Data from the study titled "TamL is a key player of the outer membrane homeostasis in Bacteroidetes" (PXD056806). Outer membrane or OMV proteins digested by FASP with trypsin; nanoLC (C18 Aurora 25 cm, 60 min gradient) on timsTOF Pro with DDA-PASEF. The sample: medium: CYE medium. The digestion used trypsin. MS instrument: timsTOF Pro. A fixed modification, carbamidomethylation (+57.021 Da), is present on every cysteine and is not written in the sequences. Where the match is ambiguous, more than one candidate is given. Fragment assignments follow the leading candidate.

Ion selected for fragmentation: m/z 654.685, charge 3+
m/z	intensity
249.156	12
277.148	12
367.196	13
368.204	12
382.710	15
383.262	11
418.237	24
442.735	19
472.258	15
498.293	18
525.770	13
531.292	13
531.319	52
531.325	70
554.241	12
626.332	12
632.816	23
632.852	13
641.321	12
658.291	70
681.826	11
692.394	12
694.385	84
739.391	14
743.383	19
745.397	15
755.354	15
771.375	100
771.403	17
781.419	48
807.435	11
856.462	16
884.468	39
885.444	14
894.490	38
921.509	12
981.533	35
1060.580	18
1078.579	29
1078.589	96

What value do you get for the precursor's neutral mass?
In daltons, 1961.033, from (m/z − 1.00728) × 3.

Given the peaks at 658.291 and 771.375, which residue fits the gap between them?
For a gap of 113.084, the match is leucine or isoleucine (L/I), with residue mass 113.084.

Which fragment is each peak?
418.237 y4
531.325 y5
694.385 y6
781.419 y7
894.490 y8
1078.589 y10
658.291 b5
771.375 b6
884.468 b7
442.735 b7^2+
981.533 b8
1060.580 y10-18
531.292 y10-17^2+
525.770 b9-18^2+
626.332 b11-17^2+
743.383 a6
856.462 a7

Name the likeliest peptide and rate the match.
1. KDNWNILPSLSYIGVSR	0.99